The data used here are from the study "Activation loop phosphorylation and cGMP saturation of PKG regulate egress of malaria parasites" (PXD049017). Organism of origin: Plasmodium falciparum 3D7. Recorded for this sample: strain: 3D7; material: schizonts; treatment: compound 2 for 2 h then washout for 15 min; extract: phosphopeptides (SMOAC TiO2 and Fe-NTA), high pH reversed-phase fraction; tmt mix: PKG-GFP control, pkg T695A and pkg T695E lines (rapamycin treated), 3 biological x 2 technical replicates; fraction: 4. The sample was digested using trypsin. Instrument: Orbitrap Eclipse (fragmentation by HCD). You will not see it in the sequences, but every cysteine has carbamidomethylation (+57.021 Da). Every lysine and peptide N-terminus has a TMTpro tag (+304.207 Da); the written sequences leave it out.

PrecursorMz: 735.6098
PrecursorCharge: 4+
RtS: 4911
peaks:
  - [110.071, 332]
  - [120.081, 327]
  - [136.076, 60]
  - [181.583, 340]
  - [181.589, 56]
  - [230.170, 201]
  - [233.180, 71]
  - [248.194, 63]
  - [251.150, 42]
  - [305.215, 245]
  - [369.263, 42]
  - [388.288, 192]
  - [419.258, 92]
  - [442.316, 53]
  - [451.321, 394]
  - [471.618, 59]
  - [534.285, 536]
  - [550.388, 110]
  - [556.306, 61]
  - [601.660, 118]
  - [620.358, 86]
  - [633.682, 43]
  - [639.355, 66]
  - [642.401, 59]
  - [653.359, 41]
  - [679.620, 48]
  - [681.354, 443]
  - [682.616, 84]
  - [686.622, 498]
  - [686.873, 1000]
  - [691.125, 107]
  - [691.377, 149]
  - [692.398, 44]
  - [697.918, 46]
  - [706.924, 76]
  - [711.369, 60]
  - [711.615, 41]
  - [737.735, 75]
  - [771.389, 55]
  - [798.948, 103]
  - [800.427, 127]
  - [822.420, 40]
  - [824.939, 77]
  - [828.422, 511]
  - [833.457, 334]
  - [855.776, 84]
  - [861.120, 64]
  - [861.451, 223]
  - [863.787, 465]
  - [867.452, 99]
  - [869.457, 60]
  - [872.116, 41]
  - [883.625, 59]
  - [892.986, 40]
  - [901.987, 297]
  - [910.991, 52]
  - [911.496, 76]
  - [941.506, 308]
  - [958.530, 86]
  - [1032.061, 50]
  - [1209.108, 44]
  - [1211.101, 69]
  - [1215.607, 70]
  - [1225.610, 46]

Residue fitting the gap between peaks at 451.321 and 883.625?
A difference of 432.304 is observed; it matches lysine (K) with a TMTpro tag, residue mass 432.302.

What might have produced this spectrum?
NDFFLHS(+79.97)S(+79.97)DEERDKK (confidence 99%)

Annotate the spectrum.
* 110.071 = imm. H
* 120.081 = imm. F
* 305.215 = cleaved tag
* 419.258 = b_1
* 442.316 = y_2^2+
* 451.321 = y_1
* 471.618 = y_6^3+
* 534.285 = b_2
* 642.401 = y_5^2+
* 653.359 = a_3
* 681.354 = b_3
* 697.918 = y_6-H2O^2+
* 706.924 = y_6^2+
* 798.948 = y_8-H3PO4^2+
* 800.427 = a_4
* 828.422 = b_4
* 883.625 = y_2
* 941.506 = b_5

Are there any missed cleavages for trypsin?
Count: 2. Location: after R12 and K14.